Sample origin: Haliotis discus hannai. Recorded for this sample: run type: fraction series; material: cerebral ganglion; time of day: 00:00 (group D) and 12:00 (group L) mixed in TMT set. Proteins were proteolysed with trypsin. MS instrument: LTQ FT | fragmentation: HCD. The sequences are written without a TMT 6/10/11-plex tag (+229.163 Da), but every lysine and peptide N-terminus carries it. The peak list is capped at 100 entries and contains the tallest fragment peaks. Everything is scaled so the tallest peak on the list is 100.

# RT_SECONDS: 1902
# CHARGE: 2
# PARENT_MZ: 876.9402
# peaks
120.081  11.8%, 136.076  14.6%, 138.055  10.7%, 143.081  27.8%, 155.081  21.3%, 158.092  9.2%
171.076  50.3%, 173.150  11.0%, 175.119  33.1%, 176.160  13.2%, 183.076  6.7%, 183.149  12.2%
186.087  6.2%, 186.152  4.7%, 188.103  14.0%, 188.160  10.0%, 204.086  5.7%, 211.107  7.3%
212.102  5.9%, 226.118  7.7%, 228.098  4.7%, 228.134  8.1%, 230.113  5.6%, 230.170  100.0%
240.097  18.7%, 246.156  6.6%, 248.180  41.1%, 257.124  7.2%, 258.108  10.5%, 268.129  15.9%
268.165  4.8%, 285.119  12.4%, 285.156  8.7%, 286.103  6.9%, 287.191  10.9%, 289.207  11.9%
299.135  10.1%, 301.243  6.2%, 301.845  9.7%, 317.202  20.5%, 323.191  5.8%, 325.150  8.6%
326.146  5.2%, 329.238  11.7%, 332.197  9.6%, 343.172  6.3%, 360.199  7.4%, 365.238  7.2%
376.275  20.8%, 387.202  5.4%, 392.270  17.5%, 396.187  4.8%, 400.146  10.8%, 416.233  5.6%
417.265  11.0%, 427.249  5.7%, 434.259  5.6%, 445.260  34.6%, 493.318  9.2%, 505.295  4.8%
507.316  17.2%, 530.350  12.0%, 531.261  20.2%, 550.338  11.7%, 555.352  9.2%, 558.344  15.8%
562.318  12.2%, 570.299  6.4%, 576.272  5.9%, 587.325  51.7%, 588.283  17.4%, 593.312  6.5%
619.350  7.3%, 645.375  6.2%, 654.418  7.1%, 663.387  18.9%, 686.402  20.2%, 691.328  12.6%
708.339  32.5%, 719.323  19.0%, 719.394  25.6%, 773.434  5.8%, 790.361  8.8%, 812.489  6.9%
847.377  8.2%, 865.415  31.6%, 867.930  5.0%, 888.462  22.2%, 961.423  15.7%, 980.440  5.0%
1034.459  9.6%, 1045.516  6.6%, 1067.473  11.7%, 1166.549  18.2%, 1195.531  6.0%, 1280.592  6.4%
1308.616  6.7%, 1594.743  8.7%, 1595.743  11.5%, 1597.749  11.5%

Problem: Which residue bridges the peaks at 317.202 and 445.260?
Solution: The spacing comes out at 128.058. That corresponds to glutamine (Q), residue mass 128.059.

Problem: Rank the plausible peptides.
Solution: SQLQSDYDNLNAR
How sure: 99%
Runners-up: n/a

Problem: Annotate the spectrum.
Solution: 136.076 -> immonium Y, 158.092 -> y1-NH3, 175.119 -> y1, 230.170 -> tag ion, 246.156 -> y2, 289.207 -> a1, 317.202 -> b1, 343.172 -> y3-NH3, 360.199 -> y3, 417.265 -> a2, 427.249 -> b2-H2O, 445.260 -> b2, 530.350 -> a3, 558.344 -> b3, 570.299 -> y5-NH3, 587.325 -> y5, 686.402 -> b4, 773.434 -> b5, 865.415 -> y7, 867.930 -> prec-H2O^2, 888.462 -> b6, 980.440 -> y8, 1067.473 -> y9, 1166.549 -> b8, 1195.531 -> y10, 1280.592 -> b9, 1308.616 -> y11

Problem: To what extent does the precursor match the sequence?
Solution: m/z calculated: 876.9393. Resulting error: +1.0 ppm.

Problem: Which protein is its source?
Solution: Paramyosin (A0A286QYA2), residues 256 to 268.

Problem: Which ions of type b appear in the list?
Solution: b1, b2, b3, b4, b5, b6, b8 and b9.